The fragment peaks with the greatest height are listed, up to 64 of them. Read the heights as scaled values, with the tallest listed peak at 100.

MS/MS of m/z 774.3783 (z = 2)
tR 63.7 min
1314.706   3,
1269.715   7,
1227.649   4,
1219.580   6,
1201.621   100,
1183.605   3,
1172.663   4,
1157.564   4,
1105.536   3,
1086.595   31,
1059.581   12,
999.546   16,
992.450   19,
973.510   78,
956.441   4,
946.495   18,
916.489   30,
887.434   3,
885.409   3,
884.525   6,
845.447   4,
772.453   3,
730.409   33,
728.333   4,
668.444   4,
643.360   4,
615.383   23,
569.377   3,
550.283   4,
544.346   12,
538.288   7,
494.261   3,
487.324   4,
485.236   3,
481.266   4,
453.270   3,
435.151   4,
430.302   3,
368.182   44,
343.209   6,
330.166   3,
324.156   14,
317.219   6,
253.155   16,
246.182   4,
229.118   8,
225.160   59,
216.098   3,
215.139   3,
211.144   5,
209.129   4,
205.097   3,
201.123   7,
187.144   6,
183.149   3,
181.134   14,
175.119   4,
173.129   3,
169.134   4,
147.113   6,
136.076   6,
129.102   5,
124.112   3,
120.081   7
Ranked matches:
#1 NTLNLPETDFPMR | low
Observed mass: 1546.742 Da
What each peak is:
* 175.119 = y1
* 550.283 = y4
* 992.450 = y8
* 1105.536 = y9
* 1219.580 = y10
* 216.098 = b2
* 120.081 = immonium F

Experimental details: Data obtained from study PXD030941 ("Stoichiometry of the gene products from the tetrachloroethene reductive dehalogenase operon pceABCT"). Digestion: trypsin. Spectra from Orbitrap Exploris 480.